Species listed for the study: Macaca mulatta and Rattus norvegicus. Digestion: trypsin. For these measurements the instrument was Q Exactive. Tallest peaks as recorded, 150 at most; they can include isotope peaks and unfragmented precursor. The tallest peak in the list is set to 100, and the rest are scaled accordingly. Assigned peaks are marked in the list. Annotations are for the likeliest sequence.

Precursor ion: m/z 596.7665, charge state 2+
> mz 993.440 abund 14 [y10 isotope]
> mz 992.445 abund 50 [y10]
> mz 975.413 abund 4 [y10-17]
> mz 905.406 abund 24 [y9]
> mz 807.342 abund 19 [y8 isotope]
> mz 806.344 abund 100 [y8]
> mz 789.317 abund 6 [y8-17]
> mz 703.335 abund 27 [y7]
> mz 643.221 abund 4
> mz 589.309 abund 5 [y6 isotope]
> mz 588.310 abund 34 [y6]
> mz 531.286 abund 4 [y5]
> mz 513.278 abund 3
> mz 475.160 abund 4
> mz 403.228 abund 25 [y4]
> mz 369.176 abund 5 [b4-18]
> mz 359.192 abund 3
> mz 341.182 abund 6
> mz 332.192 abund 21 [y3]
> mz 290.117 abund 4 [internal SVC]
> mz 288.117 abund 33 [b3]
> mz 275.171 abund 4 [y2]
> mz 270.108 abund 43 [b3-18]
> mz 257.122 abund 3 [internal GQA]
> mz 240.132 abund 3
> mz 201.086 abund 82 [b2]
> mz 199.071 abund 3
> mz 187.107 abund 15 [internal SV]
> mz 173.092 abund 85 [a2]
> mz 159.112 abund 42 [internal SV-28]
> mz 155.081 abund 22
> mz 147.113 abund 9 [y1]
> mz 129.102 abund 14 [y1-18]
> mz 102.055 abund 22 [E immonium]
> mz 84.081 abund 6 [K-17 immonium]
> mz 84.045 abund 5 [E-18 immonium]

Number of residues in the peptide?
Number of residues: 12.

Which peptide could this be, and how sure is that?
AESVCDGQAGQK (firm)

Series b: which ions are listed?
b2 and b3.

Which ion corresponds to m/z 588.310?
The annotation at m/z 588.310 is y6, which stands for the last 6 residues (GQAGQK), charge 1+.

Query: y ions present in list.
y1, y2, y3, y4, y5, y6, y7, y8, y9 and y10.

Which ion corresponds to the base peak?
For m/z 806.344, the assignment is y8: the last 8 residues (CDGQAGQK), charge 1+.